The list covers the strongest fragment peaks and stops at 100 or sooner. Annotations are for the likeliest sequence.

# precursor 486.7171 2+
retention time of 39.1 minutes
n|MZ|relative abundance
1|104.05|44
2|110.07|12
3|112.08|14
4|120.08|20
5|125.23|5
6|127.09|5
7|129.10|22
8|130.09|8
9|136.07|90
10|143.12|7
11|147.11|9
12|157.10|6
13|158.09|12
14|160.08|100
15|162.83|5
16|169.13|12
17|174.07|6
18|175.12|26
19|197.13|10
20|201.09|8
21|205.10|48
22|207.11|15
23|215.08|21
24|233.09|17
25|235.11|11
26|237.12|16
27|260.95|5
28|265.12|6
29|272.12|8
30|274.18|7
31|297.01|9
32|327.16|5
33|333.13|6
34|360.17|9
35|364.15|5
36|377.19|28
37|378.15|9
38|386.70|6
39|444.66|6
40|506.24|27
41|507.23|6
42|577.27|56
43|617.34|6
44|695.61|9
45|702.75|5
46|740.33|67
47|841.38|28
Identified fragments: 175.12 -> y(1); 377.19 -> y(3); 506.24 -> y(4); 577.27 -> y(5); 740.33 -> y(6); 841.38 -> y(7); 233.09 -> b(2); 158.09 -> y(1)-NH3; 360.17 -> y(3)-NH3; 215.08 -> b(2)-H2O; 378.15 -> b(3)-H2O; 205.10 -> a(2); 201.09 -> AE internal; 207.11 -> YA-CO internal; 235.11 -> YA internal; 237.12 -> TY-CO internal; 265.12 -> TY internal; 272.12 -> AEA internal; 364.15 -> YAE internal; 104.05 -> imm(M); 136.07 -> imm(Y)
Best match: MTYAEAMR - very strong
Modifications: none; Monoisotopic mass: 971.4205 Da; Bond coverage: 6 of 7; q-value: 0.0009; Observed mass: 971.420 Da

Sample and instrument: Proteins were proteolysed with trypsin. Acquired on Q Exactive with HCD.